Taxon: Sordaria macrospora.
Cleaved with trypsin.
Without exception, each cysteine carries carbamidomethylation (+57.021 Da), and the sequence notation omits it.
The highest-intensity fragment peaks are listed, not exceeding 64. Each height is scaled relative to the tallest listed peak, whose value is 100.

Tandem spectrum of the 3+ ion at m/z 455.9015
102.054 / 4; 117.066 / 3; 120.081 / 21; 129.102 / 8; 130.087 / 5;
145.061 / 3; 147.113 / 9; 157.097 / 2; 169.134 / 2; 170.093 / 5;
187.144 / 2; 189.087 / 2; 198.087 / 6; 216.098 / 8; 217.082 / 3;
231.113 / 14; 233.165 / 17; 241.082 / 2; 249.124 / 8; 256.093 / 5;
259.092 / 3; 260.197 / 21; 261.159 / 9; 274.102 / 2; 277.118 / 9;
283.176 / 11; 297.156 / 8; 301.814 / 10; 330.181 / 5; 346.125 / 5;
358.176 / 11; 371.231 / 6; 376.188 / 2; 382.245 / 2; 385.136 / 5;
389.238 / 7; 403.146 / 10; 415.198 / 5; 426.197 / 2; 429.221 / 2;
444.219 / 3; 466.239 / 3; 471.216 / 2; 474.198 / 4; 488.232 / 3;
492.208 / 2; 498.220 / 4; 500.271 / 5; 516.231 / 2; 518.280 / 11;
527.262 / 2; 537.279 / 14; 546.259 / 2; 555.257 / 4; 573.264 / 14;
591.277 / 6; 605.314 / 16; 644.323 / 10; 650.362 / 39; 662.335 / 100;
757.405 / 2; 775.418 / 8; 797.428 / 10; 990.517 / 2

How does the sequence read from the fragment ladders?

The neutral mass of the precursor (m/z 455.9015, 3+) is 1364.683 Da.

With water plus a proton (19.018) as the starting point, the y ladder from the C-terminus reads:
y1 147.113: +128.095 = K
y2 260.197: +113.084 = L/I
y3 389.238: +129.041 = E
y4 518.280: +129.042 = E
y5 605.314: +87.034 = S
y6 662.335: +57.021 = G
y7 775.418: +113.083 = L/I
y? 990.517: +215.099 = a gap consistent with N + T, or Q + S
Delta (MH+ - last y): 375.17 = an unassigned stretch

b series | from N-terminus | start H+ (1.007):
b2 277.118: +276.111 = a gap consistent with E + F
b3 376.188: +99.070 = V
b? 591.277: +215.089 = a gap consistent with N + T, or Q + S

These singly charged ions give only part of the sequence: {276.111}V{215.089}LGSEELK. L is written for L/I.

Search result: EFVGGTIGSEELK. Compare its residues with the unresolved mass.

EF accounts for the 276.111 gap (calc. 276.111).
GGT accounts for the 215.089 gap (calc. 215.091).
Its calculated mass is 1364.682 Da, and the precursor gives 1364.683.

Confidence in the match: confident
Assignments: y1 +K (147.113), y2 +L (260.197), y3 +E (389.238), y4 +E (518.280), y5 +S (605.314), y6 +G (662.335), y7 +I (775.418), y10 +GGT (990.517), b2 +EF (277.118), b3 +V (376.188), b6 +GGT (591.277), y1-H2O (129.102), y1-NH3 (130.087), y3-H2O (371.231), y4-H2O (500.271), y6-H2O (644.323), y7-H2O (757.405), b3-H2O (358.176), b4-H2O (415.198), b6-H2O (573.264), a1 (102.054), a2 (249.124), int. GS-CO (117.066), int. GS (145.061), int. VG (157.097), int. SE-CO (189.087), int. GGT-H2O (198.087), int. GGT (216.098), int. SE (217.082), int. EE-H2O (241.082), int. GSE-H2O (256.093), int. EE (259.092), int. GSE (274.102), int. SEE (346.125), int. GSEE (403.146), imm F (120.081)